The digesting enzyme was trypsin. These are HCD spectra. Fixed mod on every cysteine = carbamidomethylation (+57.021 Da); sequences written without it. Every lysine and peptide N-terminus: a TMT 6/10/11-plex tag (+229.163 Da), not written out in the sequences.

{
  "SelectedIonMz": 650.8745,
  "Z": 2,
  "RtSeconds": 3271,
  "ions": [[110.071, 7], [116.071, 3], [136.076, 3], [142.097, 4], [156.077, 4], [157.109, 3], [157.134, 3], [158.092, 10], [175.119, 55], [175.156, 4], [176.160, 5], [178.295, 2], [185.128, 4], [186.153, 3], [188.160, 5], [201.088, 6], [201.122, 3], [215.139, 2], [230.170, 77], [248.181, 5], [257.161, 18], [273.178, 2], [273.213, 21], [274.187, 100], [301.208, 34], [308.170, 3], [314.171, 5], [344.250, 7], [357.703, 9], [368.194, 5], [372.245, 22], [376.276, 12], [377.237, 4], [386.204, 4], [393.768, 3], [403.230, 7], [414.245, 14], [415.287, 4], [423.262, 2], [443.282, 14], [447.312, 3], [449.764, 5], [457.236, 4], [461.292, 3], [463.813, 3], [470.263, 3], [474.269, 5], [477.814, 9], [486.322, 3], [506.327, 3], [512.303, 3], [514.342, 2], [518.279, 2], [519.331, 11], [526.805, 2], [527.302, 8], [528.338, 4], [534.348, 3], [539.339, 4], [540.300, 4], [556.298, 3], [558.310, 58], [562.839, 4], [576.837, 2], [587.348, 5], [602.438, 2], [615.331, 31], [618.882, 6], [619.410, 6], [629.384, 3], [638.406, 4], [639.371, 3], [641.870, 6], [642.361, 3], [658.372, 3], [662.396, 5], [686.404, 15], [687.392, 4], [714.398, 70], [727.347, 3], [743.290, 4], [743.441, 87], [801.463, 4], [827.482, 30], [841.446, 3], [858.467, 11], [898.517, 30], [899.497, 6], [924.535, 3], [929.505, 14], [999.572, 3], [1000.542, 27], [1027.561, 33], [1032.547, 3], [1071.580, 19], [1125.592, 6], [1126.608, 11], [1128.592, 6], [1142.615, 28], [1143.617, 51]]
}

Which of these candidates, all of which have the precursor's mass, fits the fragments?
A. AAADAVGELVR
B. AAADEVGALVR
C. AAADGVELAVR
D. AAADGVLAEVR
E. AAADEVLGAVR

D, namely AAADGVLAEVR. Compare the matched b and y ions: 11 for A, 11 for B, 14 for C, 18 for D and 12 for E.

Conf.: very strong, 99%
Ions assigned: y1-H2O = 157.109 | int. LA-CO = 157.134 | y1-NH3 = 158.092 | y1 = 175.119 | int. LA = 185.128 | int. AE = 201.088 | tag ion = 230.170 | y2-NH3 = 257.161 | a1 = 273.213 | y2 = 274.187 | b1 = 301.208 | int. LAE = 314.171 | a2 = 344.250 | b2 = 372.245 | y3-NH3 = 386.204 | y3 = 403.230 | a3 = 415.287 | b3 = 443.282 | y4-NH3 = 457.236 | y4 = 474.269 | b4-H2O = 540.300 | b4 = 558.310 | y5 = 587.348 | b5 = 615.331 | prec-H2O²⁺ = 641.870 | prec-NH3²⁺ = 642.361 | a6 = 686.404 | b6 = 714.398 | y7 = 743.441 | b7 = 827.482 | y8-NH3 = 841.446 | y8 = 858.467 | b8 = 898.517 | y9 = 929.505 | a9 = 999.572 | y10 = 1000.542 | b9 = 1027.561